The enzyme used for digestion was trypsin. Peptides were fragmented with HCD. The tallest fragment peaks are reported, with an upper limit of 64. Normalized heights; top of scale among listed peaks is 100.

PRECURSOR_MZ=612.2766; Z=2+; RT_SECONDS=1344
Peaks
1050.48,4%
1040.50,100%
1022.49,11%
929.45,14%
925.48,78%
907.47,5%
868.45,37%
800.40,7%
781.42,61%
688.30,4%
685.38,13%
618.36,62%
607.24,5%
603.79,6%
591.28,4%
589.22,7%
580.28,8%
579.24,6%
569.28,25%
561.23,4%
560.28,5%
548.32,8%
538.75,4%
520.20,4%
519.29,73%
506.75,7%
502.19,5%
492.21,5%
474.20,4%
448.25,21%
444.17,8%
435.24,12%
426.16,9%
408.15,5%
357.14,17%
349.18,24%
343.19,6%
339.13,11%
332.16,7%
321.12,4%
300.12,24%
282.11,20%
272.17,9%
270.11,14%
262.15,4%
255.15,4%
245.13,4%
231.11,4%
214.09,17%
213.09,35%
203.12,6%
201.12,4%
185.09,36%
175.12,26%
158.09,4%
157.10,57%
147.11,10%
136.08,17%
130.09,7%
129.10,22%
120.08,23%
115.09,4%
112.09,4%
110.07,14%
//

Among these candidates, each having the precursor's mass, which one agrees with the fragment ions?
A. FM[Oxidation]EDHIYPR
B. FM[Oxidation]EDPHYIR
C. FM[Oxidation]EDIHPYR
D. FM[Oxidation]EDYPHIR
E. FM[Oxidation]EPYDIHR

A - FM[Oxidation]EDHIYPR. Counting the matched b and y ions gives 9 for A, 6 for B, 7 for C, 6 for D and 4 for E.

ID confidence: secure
Peak assignments:
- Imm-H, 110.07
- Imm-R-NH3, 112.09
- Imm-F, 120.08
- Imm-Y, 136.08
- y(1)-NH3, 158.09
- y(1), 175.12
- b(2)-CH4SO, 231.11
- y(2)-NH3, 255.15
- y(2), 272.17
- y(5) 2+, 343.19
- y(3), 435.24
- y(8)-CH4SO 2+, 506.75
- y(8) 2+, 538.75
- y(4), 548.32
- parent-CH4SO 2+, 580.28
- y(5), 685.38
- y(6), 800.40
- y(7), 929.45
Likely co-fragmented peptide: SPDGSYVAVSSR (2+), giving b(2) 185.09, y(2) 262.15, b(3) 300.12, y(3) 349.18, b(4) 357.14, b(5) 444.17, y(4) 448.25, y(5) 519.29, b(6) 607.24, y(6) 618.36, y(7) 781.42, y(8) 868.45, y(9) 925.48, y(10) 1040.50, b(11) 1050.48